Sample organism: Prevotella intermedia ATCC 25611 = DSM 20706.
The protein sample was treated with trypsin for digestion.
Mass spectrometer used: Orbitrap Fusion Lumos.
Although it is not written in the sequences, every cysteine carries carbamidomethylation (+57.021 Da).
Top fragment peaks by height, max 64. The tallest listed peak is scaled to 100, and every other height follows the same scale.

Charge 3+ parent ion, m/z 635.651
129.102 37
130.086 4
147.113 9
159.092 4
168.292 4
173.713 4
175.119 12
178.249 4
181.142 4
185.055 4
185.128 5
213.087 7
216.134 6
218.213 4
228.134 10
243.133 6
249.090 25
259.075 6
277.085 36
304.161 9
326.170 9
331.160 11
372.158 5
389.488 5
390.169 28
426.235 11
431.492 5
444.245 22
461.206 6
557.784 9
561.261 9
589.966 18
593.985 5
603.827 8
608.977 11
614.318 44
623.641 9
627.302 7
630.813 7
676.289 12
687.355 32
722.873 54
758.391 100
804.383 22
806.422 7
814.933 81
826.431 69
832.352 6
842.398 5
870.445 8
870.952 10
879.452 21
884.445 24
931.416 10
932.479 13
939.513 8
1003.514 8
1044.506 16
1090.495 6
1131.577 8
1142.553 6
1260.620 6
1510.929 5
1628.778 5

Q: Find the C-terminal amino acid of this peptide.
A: Arginine (R).

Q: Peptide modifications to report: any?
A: Yes, it bears oxidation on M1.

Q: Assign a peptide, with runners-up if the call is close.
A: M(+15.99)ELAALEQAKKDQEER 99%

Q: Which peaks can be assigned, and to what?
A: 758.391 y13++; 814.933 y14++; 722.873 y12++; 614.318 parent-CH4SO+++; 277.085 b2; 687.355 y11++; 390.169 b3; 249.090 a2; 804.383 y6; 879.452 y15++; 932.479 y7; 676.289 y5; 175.119 y1; 870.952 y15-H2O++ isotope; 326.170 b3-CH4SO; 304.161 y2; 561.261 y4; 1003.514 y8; 870.445 y15-H2O++; 1131.577 y9; 213.087 b2-CH4SO; 630.813 y10++; 806.422 y14-NH3++; 259.075 b2-H2O; 1260.620 y10; 461.206 b4; 243.133 int EL; 372.158 b3-H2O; 185.128 int LA

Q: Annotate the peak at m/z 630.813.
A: The m/z 630.813 peak is y10++, meaning the last 10 residues (EQAKKDQEER), charge 2+.

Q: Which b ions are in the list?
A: b2, b3 and b4.

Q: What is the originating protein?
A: Energy transducer TonB (CTM59_03910, A0A2M8TMU7), residues 75 to 90; the same sequence is also encoded elsewhere (other genes: 5).

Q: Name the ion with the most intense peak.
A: Peak m/z 758.391 -> y13++: the last 13 residues (AALEQAKKDQEER), charge 2+.